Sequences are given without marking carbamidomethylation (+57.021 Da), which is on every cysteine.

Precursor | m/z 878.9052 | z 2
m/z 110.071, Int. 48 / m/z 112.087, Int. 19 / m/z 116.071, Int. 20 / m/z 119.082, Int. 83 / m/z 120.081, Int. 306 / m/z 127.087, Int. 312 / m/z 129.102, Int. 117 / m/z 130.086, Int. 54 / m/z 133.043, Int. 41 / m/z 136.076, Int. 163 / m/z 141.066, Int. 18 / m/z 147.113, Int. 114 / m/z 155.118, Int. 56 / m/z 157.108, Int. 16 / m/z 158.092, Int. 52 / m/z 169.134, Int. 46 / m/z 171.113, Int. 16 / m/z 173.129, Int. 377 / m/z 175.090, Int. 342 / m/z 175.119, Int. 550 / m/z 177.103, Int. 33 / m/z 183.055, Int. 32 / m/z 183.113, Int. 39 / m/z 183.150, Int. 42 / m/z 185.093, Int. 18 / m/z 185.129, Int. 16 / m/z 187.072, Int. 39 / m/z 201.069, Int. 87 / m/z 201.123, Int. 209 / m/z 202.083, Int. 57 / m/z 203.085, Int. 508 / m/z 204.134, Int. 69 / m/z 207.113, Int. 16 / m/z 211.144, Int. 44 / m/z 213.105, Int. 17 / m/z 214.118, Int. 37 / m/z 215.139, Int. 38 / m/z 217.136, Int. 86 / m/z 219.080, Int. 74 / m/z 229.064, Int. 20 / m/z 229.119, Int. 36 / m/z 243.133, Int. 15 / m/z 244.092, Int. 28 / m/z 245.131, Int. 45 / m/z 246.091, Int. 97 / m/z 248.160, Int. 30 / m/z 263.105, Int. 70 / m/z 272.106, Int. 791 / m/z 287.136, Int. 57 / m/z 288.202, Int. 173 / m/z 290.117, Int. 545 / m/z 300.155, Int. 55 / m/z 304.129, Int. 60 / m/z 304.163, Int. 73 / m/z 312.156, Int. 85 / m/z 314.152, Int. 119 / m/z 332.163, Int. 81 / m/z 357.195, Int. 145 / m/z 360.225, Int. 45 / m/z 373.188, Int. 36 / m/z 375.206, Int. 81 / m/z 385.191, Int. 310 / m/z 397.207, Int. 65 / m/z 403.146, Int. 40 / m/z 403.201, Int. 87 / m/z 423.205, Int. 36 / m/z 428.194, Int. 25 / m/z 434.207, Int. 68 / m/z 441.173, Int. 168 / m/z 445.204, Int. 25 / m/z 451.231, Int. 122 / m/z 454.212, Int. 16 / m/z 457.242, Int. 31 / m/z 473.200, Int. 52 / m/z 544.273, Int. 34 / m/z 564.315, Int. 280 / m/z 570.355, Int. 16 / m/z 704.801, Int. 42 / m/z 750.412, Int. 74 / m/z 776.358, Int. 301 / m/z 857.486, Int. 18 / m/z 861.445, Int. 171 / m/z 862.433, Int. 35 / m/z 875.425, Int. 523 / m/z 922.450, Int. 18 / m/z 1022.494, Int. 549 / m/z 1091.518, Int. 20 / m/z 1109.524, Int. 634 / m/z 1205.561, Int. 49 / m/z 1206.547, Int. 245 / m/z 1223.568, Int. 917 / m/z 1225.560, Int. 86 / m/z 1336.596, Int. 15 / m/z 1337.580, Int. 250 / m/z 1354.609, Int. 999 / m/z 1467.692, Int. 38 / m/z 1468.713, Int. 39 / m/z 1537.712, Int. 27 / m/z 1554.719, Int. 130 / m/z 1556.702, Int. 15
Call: AMSIMNSFVN[Ammonia-loss]DIFER
Certainty: 75%
Precursor neutral mass: 1755.796 Da
Peaks accounted for: 175.119 y1 +R; 304.163 y2 +E; 451.231 y3 +F; 564.315 y4 +I; 776.358 y6 +N[Ammonia-loss]D; 875.425 y7 +V; 1022.494 y8 +F; 1109.524 y9 +S; 1223.568 y10 +N; 1354.609 y11 +M; 1467.692 y12 +I; 1554.719 y13 +S; 203.085 b2 +AM; 290.117 b3 +S; 403.201 b4 +I; 157.108 y1-H2O; 158.092 y1-NH3; 287.136 y2-NH3; 434.207 y3-NH3; 1091.518 y9-H2O; 1205.561 y10-H2O; 1206.547 y10-NH3; 1336.596 y11-H2O; 1337.580 y11-NH3; 1537.712 y13-NH3; 272.106 b3-H2O; 385.191 b4-H2O; 175.090 a2; 375.206 a4; 173.129 SI-CO internal; 183.113 SI-H2O internal; 201.069 MS-H2O internal; 201.123 SI internal; 202.083 NS internal; 217.136 IM-CO internal; 219.080 MS internal; 229.119 DI internal; 245.131 IM internal; 246.091 MN internal; 314.152 MSI-H2O internal; 332.163 MSI internal; 473.200 N[Ammonia-loss]DIF internal; 112.087 imm R-NH3; 120.081 imm F

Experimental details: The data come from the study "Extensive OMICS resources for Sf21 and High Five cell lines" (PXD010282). Organisms in this study: Spodoptera frugiperda and Trichoplusia ni. Recorded for this sample: strain: Sf21; material: cells; extract: tryptic peptides, high pH reversed-phase prefractionated; method: MaxQuant Andromeda peak list, HCD FTMS. The enzyme used for digestion was trypsin. The peak lists were processed by MaxQuant, which moves fragments of known charge to their 1+ m/z.